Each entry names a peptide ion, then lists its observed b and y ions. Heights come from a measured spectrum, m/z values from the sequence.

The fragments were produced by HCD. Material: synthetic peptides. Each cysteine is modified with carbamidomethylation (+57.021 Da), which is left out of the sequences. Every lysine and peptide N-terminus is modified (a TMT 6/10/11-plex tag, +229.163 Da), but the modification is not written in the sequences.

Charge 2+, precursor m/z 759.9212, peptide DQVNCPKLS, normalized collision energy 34
1174.645 | 9 "y8"
1046.587 | 5 "y7"
947.518 | 17 "y6"
943.451 | 2 "b6"
846.398 | 23 "b5"
833.475 | 16 "y5"
707.400 | 28 "b8 2+"
686.367 | 30 "b4"
673.445 | 57 "y4"
650.858 | 51 "b7 2+"
576.392 | 4 "y3"
572.324 | 28 "b3"
474.263 | 13 "y6 2+"
473.256 | 52 "b2"
345.197 | 100 "b1"

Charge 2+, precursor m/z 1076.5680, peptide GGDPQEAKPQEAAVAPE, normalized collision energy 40
1241.689 | 3 "b8"
954.515 | 1 "b15 2+"
918.996 | 4 "b14 2+"
884.431 | 7 "b7"
869.462 | 19 "b13 2+"
833.944 | 26 "b12 2+"
814.394 | 2 "y8"
813.394 | 10 "b6"
798.925 | 12 "y13 2+"
798.425 | 28 "b11 2+"
733.904 | 8 "b10 2+"
684.351 | 4 "b5"
669.875 | 1 "b9 2+"
621.348 | 22 "b8 2+"
556.293 | 1 "b4"
459.240 | 100 "b3"
344.213 | 5 "b2"
316.150 | 2 "y3"
287.192 | 4 "b1"
245.113 | 21 "y2"

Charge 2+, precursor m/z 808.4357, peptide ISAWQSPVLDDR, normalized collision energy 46
1273.617 | 2 "y11"
1115.548 | 1 "y9"
929.469 | 1 "y8"
902.493 | 6 "b6"
815.461 | 14 "b5"
801.410 | 4 "y7"
714.378 | 8 "y6"
687.403 | 22 "b4"
617.325 | 2 "y5"
518.257 | 4 "y4"
501.323 | 52 "b3"
430.286 | 52 "b2"
405.173 | 6 "y3"
343.254 | 42 "b1"
290.146 | 93 "y2"
175.119 | 100 "y1"

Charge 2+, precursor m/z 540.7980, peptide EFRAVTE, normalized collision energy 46
733.419 | 10 "b4"
722.383 | 79 "y6"
662.382 | 8 "b3"
575.315 | 21 "y5"
506.281 | 64 "b2"
367.213 | 18 "b4 2+"
359.213 | 100 "b1"
249.108 | 46 "y2"
148.060 | 51 "y1"

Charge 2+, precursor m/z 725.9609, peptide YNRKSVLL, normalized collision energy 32
1058.688 | 4 "y7"
788.544 | 7 "y5"
663.378 | 6 "b3"
660.414 | 100 "b7 2+"
603.872 | 68 "b6 2+"
554.337 | 15 "b5 2+"
529.848 | 3 "y7 2+"
510.821 | 11 "b4 2+"
507.276 | 4 "b2"
472.826 | 2 "y6 2+"
393.234 | 8 "b1"
245.186 | 1 "y2"

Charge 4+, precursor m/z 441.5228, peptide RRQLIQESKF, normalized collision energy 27
739.419 | 10 "y4"
620.870 | 3 "b8 2+"
610.376 | 24 "y3"
577.354 | 23 "b7 2+"
533.335 | 100 "b9 3+"
523.344 | 44 "y2"
512.833 | 10 "b6 2+"
448.803 | 4 "b5 2+"
414.249 | 36 "b8 3+"
385.238 | 39 "b7 3+"
342.224 | 21 "b6 3+"
261.843 | 3 "b4 3+"
166.086 | 38 "y1"

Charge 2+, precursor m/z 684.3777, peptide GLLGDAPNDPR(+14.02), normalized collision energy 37
1082.568 | 11 "b9"
967.541 | 1 "b8"
756.445 | 6 "b6"
685.408 | 29 "b5"
683.347 | 2 "y6"
570.381 | 2 "b4"
513.360 | 5 "b3"
400.276 | 8 "b2"
287.192 | 21 "b1"
286.187 | 100 "y2"
189.135 | 18 "y1"

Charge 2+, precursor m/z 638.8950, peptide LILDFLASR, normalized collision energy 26
1102.671 | 9 "b8"
1015.639 | 9 "b7"
944.602 | 11 "b6"
934.536 | 23 "y8"
831.518 | 11 "b5"
821.452 | 13 "y7"
708.367 | 6 "y6"
684.449 | 98 "b4"
593.341 | 100 "y5"
569.422 | 6 "b3"
456.338 | 15 "b2"
343.254 | 23 "b1"
333.188 | 2 "y3"
175.119 | 13 "y1"

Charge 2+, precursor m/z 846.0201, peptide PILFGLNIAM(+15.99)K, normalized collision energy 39
1251.733 | 5 "y9"
1168.729 | 11 "b9"
1138.649 | 5 "y8"
1097.692 | 14 "b8"
991.581 | 7 "y7"
984.608 | 26 "b7"
934.559 | 1 "y6"
870.565 | 27 "b6"
821.475 | 5 "y5"
757.481 | 45 "b5"
707.432 | 4 "y4"
700.460 | 36 "b4"
594.348 | 10 "y3"
553.391 | 83 "b3"
523.311 | 7 "y2"
440.307 | 100 "b2"
376.276 | 48 "y1"
327.223 | 5 "b1"

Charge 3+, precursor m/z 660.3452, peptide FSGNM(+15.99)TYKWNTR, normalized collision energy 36
1602.790 | 17 "y11"
933.547 | 8 "y5"
801.898 | 8 "y11 2+"
702.373 | 8 "b8 2+"
635.335 | 42 "b4"
599.333 | 17 "y7 2+"
576.289 | 25 "y4"
548.809 | 100 "y6 2+"
521.292 | 17 "b3"
464.271 | 17 "b2"
390.210 | 17 "y3"
377.239 | 33 "b1"
276.167 | 8 "y2"
175.119 | 58 "y1"

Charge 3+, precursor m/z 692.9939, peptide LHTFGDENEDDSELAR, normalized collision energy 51
934.411 | 1 "y8"
916.413 | 1 "b14 2+"
900.478 | 2 "b6"
805.369 | 3 "y7"
690.342 | 7 "y6"
581.361 | 8 "b3"
575.315 | 21 "y5"
488.283 | 4 "y4"
480.313 | 50 "b2"
450.742 | 3 "b6 2+"
393.229 | 2 "b5 2+"
359.240 | 14 "y3"
343.254 | 100 "b1"
291.184 | 14 "b3 2+"
246.156 | 11 "y2"
240.660 | 35 "b2 2+"
175.119 | 40 "y1"